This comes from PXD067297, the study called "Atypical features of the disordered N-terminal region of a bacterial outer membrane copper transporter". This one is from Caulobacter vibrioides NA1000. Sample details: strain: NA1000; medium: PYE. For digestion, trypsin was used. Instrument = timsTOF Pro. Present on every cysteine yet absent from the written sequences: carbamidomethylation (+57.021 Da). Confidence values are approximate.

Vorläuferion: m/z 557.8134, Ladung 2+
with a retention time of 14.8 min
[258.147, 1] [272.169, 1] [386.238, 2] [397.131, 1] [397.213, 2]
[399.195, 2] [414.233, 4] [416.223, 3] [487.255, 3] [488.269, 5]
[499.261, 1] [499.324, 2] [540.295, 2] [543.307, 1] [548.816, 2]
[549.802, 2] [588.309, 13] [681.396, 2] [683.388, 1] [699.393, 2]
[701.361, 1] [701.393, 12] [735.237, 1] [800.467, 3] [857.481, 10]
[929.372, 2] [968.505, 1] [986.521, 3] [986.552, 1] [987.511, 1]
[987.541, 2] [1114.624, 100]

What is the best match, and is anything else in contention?
KEGVLTAPSGR
ID confidence: confident

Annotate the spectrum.
- b2, 258.147
- a4, 386.238
- b4-NH3, 397.213
- y4-NH3, 399.195
- b4, 414.233
- y4, 416.223
- y5, 487.255
- precursor-H2O^2, 548.816
- y6, 588.309
- b7-H2O, 681.396
- y7-H2O, 683.388
- b7, 699.393
- y7, 701.393
- y8, 800.467
- y9, 857.481
- y10-H2O, 968.505
- y10, 986.521
- precursor, 1114.624

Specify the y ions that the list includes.
y4, y5, y6, y7, y8, y9 and y10.

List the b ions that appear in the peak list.
b2, b4 and b7.

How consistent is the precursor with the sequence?
Expected m/z 557.8144; deviation -1.8 ppm.

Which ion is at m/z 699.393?
The signal at m/z 699.393 corresponds to b7, namely the first 7 residues (KEGVLTA), charge 1+.